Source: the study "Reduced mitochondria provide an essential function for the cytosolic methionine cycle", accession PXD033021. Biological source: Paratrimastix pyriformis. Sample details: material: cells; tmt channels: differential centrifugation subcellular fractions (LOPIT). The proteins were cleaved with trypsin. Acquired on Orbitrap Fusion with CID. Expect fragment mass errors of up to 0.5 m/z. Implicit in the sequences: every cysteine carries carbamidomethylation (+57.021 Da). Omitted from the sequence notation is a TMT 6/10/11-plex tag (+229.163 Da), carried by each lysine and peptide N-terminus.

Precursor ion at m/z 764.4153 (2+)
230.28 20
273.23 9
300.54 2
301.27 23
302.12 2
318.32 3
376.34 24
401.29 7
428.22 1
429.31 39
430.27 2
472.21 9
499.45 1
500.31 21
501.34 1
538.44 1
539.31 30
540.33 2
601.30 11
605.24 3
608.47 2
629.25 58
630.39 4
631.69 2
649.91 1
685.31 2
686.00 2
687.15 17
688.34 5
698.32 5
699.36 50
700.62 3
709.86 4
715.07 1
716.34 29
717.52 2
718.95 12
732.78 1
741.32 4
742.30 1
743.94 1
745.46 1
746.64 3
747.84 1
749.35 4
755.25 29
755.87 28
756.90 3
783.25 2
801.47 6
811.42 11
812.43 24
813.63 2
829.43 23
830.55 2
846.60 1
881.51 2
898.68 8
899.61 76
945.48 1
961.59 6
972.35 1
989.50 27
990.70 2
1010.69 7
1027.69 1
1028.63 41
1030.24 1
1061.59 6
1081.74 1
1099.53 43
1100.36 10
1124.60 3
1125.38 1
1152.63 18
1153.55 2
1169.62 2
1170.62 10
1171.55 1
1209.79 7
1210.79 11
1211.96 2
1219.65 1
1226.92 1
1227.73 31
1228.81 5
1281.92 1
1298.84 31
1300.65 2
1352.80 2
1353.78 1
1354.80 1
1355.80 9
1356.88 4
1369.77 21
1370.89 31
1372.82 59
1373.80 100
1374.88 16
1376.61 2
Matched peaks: 376.34 is y1 +K; 539.31 is y2 +Y; 699.36 is y3 +C; 812.43 is y4 +L; 899.61 is y5 +S; 1028.63 is y6 +E; 1099.53 is y7 +A; 1227.73 is y8 +Q; 301.27 is b1 +A; 429.31 is b2 +Q; 500.31 is b3 +A; 629.25 is b4 +E; 716.34 is b5 +S; 829.43 is b6 +L; 989.50 is b7 +C; 1152.63 is b8 +Y; 698.32 is b5-H2O; 811.42 is b6-H2O; 273.23 is a1; 401.29 is a2; 472.21 is a3; 801.47 is a6; 961.59 is a7; 1124.60 is a8; 755.25 is precursor-H2O++; 430.27 is b2 13C; 501.34 is b3 13C; 540.33 is y2 13C; 630.39 is b4 13C; 717.52 is b5 13C; 830.55 is b6 13C; 990.70 is b7 13C; 1100.36 is y7 13C; 1153.55 is b8 13C; 1228.81 is y8 13C
Candidates, best first:
1. AQAESLCYK, very high, 99%
Chemical formula: C61[13C]8H112N14[15N]2O20S
Share of listed intensity explained: 58%
Backbone bonds with an ion: 8 of 8
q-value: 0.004
From protein: 40S ribosomal protein S3 (PAPYR_4798, A0ABQ8ULE9)
Species: Paratrimastix pyriformis
Observed mass: 1526.816 Da
Specificity: one end was not made by the enzyme
Order not fixed by the main ion series: none